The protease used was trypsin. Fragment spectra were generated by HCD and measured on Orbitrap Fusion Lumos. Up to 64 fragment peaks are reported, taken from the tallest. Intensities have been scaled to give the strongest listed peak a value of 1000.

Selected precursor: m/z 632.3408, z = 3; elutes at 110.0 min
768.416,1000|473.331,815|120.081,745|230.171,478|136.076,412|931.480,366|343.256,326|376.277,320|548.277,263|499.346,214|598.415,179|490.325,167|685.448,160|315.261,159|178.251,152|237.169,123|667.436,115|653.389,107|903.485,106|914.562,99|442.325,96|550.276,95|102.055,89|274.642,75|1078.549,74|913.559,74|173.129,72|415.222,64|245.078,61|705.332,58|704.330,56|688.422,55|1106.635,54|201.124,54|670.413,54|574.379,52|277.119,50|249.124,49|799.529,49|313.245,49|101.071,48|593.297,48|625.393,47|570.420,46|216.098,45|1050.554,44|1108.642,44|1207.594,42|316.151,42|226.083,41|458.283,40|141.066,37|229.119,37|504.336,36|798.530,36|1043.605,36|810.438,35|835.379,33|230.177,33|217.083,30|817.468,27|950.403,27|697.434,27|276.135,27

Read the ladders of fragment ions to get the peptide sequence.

The precursor's neutral mass is 1894.001 Da, given m/z 632.3408 and charge 3+.

y ions, from the C-terminus, starting at water plus a proton (19.018):
y1 376.277: +357.259 = K(+229.16)
y2 473.331: +97.054 = P
y3 574.379: +101.048 = T
y4 688.422: +114.043 = N
y5 817.468: +129.046 = E
Gap from the last y ion to MH+: 1077.54 = a gap (residues unknown)

The b series goes from the N-terminus, and its starting value is a proton (1.007):
b1 343.256: +342.249 = L/I with the terminal +229.16
b2 490.325: +147.069 = F
b3 653.389: +163.064 = Y
b4 768.416: +115.027 = D
b5 931.480: +163.064 = Y
b6 1078.549: +147.069 = F
b7 1207.594: +129.045 = E

Assigned peptide [+229.1629]-LFYDYFENTPK[+229.1629], theoretical mass 1893.992 Da. The mass differences alone cannot distinguish L from I.

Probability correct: 0.99
Marked peaks: y1 (376.277) | y2 (473.331) | y2²⁺ (237.169) | y3 (574.379) | y4 (688.422) | y5 (817.468) | b1 (343.256) | b2 (490.325) | b3 (653.389) | b4 (768.416) | b5 (931.480) | b6 (1078.549) | b7 (1207.594) | y4-H2O (670.413) | a1 (315.261) | a3 (625.393) | a5 (903.485) | a6 (1050.554) | int(NT) (216.098) | int(FE-CO) (249.124) | int(FE) (277.119) | imm E (102.055) | imm F (120.081) | imm Y (136.076) | intact tag (230.171)